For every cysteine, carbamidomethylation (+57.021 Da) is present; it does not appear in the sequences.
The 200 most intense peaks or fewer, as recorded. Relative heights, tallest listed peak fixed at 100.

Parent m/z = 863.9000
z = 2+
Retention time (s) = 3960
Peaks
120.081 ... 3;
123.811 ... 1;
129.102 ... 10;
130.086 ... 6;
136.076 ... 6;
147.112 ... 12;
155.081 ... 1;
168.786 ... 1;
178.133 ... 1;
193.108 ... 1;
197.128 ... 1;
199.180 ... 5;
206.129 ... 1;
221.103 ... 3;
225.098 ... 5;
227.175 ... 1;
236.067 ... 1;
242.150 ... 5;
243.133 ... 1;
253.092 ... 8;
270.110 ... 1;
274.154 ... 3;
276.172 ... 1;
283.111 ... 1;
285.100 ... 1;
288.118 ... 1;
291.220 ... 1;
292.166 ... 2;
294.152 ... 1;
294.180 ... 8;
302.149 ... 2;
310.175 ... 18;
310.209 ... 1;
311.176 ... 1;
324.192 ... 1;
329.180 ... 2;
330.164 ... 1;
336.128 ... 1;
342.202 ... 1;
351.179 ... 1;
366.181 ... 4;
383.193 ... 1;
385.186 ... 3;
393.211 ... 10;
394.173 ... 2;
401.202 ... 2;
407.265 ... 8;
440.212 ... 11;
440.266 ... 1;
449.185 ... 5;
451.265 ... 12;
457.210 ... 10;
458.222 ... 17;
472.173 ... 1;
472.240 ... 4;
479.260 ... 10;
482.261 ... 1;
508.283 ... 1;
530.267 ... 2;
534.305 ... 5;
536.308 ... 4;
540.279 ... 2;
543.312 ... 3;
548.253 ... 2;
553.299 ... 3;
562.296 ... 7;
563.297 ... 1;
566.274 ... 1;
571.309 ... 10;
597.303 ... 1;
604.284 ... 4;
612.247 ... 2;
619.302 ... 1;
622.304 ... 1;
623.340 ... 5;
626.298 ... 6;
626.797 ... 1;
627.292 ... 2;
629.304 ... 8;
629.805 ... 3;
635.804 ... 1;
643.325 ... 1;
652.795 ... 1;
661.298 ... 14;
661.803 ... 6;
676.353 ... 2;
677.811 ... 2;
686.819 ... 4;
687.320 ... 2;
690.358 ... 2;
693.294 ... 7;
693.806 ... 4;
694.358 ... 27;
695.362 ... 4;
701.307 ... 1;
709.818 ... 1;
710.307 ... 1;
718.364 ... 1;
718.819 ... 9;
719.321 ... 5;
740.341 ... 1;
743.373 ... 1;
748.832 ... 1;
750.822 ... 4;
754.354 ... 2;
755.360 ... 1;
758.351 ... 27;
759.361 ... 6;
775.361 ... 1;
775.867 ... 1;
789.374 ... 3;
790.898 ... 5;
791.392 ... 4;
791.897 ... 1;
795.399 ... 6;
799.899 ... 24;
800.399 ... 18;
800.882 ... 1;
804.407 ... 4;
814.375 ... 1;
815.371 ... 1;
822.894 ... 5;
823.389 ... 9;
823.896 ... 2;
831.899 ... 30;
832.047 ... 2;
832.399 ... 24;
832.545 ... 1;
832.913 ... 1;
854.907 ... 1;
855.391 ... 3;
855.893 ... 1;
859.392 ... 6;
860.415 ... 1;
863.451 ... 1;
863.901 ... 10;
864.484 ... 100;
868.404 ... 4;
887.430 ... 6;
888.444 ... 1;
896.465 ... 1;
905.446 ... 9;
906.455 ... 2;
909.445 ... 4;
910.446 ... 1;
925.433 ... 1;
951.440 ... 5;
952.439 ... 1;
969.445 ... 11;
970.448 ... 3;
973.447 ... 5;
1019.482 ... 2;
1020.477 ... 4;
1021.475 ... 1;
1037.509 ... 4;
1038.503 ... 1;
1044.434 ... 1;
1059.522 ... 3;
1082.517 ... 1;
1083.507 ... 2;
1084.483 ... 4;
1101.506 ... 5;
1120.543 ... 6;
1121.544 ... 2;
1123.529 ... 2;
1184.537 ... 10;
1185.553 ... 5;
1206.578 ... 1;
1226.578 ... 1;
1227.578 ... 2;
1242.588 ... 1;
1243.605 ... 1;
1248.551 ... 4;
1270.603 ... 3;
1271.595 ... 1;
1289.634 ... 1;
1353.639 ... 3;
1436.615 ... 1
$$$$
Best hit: LLDHM(ox)QNTPGFM(ox)YK (prob. 99%)
Chemical formula: C76H115N19O23S2
Theoretical neutral mass: 1725.7855 Da
Precursor mass error: -0.0 ppm
Intensity explained: 50%
Cleavages seen: 12 of 13
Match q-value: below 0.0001
Precursor neutral mass: 1725.785 Da
Peak labels: 120.08 (imm. F), 129.10 (y_1-H2O), 130.09 (y_1-NH3), 136.08 (imm. Y), 147.11 (y_1), 199.18 (a_2), 227.18 (b_2), 292.17 (y_2-H2O), 302.15 (int PGF), 310.18 (y_2), 311.18 (y_2 isotope), 324.19 (b_3-H2O), 342.20 (b_3), 393.21 (y_3-CH4SO), 449.19 (int PGFM(ox)), 451.27 (a_4), 457.21 (y_3), 479.26 (b_4), 540.28 (y_4-CH4SO), 562.30 (b_5-CH4SO), 563.30 (b_5-CH4SO isotope), 597.30 (y_5-CH4SO), 604.28 (y_4), 612.25 (int PGFM(ox)Y), 626.30 (b_5), 627.29 (b_11-NH3 2+), 635.80 (b_11 2+), 661.30 (y_5), 690.36 (b_6-CH4SO), 693.29 (y_11 2+), 694.36 (y_6-CH4SO), 695.36 (y_6-CH4SO isotope), 718.82 (y_12-CH4SO 2+), 719.32 (y_12-CH4SO 2+ isotope), 750.82 (y_12 2+), 754.35 (b_6), 755.36 (b_6 isotope), 758.35 (y_6), 759.36 (y_6 isotope), 795.40 (y_7-CH4SO), 831.90 (prec-CH4SO 2+), 832.40 (prec-CH4SO 2+ isotope), 854.91 (prec-H2O 2+), 855.39 (prec-NH3 2+), 855.89 (prec-NH3 2+ isotope), 859.39 (y_7), 863.90 (prec 2+), 868.40 (b_7), 905.45 (b_8-CH4SO), 906.46 (b_8-CH4SO isotope), 909.45 (y_8-CH4SO), 910.45 (y_8-CH4SO isotope), 951.44 (b_8-H2O), 952.44 (b_8-H2O isotope), 969.45 (b_8), 970.45 (b_8 isotope), 973.45 (y_8), 1037.51 (y_9-CH4SO), 1059.52 (b_10-CH4SO), 1083.51 (y_9-H2O), 1084.48 (y_9-NH3), 1101.51 (y_9), 1123.53 (b_10), 1184.54 (y_10-CH4SO), 1242.59 (a_11), 1248.55 (y_10), 1270.60 (b_11), 1271.60 (b_11 isotope)

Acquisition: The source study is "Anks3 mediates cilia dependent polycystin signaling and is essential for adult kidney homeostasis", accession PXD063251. Sample origin: Mus musculus. Sample conditions: strain: Pkd1 flox/flox; Pax8rtTA; TetOCre; material: primary kidney cell culture; extract: anti-Anks3 immunoprecipitate, 75 kDa gel band. The digestion used trypsin. Acquisition instrument: Q Exactive Plus.